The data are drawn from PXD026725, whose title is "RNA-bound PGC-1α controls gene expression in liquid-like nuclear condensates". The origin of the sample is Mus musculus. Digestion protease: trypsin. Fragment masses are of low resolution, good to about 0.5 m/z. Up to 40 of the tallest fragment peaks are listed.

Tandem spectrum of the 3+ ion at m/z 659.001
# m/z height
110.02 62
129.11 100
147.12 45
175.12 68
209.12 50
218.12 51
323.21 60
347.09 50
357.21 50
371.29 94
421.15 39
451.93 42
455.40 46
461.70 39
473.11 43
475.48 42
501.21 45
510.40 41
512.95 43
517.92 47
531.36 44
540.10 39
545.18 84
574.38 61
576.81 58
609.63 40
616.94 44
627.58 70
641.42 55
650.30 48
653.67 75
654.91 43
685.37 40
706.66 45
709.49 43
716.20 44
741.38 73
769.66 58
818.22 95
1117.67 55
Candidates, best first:
- QPDPPSHVSQAEQVKEAK: 0.99
PTMs: none
Formula: C84H135N25O30
Bond coverage: 8 of 17
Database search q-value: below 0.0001
Protein: Calpastatin (Cast, P51125)
Species: Mus musculus
Observed mass: 1973.981 Da
Order not fixed by the main ion series: Q1-D3, P5-V8, Q10-Q13, V14-K15
Annotation: imm. H (110.02); y1-H2O+ (129.11); y1+ (147.12); y2+ (218.12); y3+ (347.09); y8++ or y12+++ (451.93); b9++ (473.11); y5+ (574.38); b7-H2O+ (741.38); y14++ (769.66); y15++ (818.22); y10+ (1117.67)